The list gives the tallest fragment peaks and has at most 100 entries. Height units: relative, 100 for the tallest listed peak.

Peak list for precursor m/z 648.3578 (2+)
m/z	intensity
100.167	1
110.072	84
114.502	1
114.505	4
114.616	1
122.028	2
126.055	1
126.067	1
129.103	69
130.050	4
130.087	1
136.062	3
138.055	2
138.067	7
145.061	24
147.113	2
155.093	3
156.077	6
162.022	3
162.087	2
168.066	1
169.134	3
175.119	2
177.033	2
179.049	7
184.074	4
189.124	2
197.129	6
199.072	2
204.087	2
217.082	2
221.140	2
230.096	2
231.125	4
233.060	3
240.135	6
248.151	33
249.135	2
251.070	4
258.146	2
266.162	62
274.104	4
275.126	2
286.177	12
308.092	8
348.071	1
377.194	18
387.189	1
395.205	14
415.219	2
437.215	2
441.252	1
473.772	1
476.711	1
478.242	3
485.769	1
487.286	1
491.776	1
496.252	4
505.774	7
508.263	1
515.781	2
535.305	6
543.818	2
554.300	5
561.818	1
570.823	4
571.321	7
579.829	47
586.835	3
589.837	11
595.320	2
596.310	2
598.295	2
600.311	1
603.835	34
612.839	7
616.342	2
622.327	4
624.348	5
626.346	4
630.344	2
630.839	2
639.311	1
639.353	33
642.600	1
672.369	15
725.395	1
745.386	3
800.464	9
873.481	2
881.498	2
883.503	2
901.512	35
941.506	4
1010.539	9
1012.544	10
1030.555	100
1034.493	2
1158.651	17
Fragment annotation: 110.072 immonium H, 169.134 internal PV-28, 189.124 y2, 197.129 internal PV, 240.135 internal KE-18, 248.151 b2-18, 249.135 b2-17, 258.146 internal KE, 266.162 b2, 286.177 y3, 377.194 b3-18, 395.205 b3, 415.219 y4, 441.252 b7^2, 478.242 b4-18, 487.286 internal KETK, 496.252 b4, 505.774 b8^2, 515.781 y9^2, 554.300 b9^2, 570.823 y10-18^2, 571.321 y5, 579.829 y10^2, 595.320 b10-17^2, 603.835 b10^2, 624.348 b5, 639.353 parent-18^2, 672.369 y6, 725.395 b6, 800.464 y7, 881.498 b7, 883.503 y8-18, 901.512 y8, 1010.539 b8, 1012.544 y9-18, 1030.555 y9, 1158.651 y10
Best match: HKETKTREPVA
Confidence in the match: 0.99
Competing matches: n/a
Precursor error: +1.3 ppm; Matched intensity: 70%; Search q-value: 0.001; Protein: TLC domain-containing protein 2 (Tlcd2, Q8VC26); Position in protein: 237-247; Protein's organism: Mus musculus; Order not shown by the fragments: none

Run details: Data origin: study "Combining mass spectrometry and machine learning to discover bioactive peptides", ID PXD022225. Sample organism: Mus musculus. The sample: material: liver; strain: C57BL/KS; genotype: Lepr db/+; health: lean control; time: age 15 weeks. Proteolytic digestion was not part of the sample preparation. The spectra were recorded with HCD fragmentation.